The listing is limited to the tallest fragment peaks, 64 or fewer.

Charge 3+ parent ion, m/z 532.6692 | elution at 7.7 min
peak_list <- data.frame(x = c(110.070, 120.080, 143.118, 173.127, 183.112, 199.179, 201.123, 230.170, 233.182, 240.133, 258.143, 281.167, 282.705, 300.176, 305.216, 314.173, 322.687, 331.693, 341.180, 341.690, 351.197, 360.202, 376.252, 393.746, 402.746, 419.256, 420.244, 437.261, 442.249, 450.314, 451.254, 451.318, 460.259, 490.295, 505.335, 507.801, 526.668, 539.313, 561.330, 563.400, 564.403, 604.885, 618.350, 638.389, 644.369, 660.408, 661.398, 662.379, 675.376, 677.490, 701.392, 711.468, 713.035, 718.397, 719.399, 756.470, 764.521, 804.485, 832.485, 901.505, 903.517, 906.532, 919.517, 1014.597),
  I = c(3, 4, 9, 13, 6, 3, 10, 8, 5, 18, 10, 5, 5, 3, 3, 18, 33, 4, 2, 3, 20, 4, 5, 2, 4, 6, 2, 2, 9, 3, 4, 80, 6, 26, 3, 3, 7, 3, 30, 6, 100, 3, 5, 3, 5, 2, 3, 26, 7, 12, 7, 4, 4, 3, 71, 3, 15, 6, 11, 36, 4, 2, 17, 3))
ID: [TMTpro]-ANATGISLIK[TMTpro] (very high)
Formula: C59[13C]14H128N14[15N]4O20; Error: -2.9 ppm; Matched intensity: 70%; Cleavages seen: 9 of 9; Protein: Glycerol-3-phosphate dehydrogenase [NAD(+)], cytoplasmic (GPD1, P21695); Taxon: Homo sapiens; Residues whose order the peaks leave open: none
Fragment matches:
173.127: internal IS-CO
183.112: internal IS-H2O
201.123: internal IS
240.133: internal GIS-H2O
258.143: internal GIS
282.705: y2 2+
305.216: cleaved tag
376.252: b1
451.318: y1
490.295: b2
526.668: precursor-H2O 3+
561.330: b3
564.403: y2
644.369: b4-H2O
662.379: b4
677.490: y3
701.392: b5-H2O
719.399: b5
764.521: y4
804.485: a6
832.485: b6
901.505: b7-H2O
919.517: b7
1014.597: b8-H2O

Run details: Sample: Homo sapiens. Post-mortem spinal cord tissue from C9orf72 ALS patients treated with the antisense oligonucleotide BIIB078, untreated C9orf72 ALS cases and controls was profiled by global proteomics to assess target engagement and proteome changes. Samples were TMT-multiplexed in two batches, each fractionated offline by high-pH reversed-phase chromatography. Conditions of this sample: run type: fraction series; material: spinal cord tissue; extract: high-pH reversed-phase peptide fraction; fraction: 25. The peptides come from proteins digested with trypsin. Run on Orbitrap Astral, fragmented with HCD.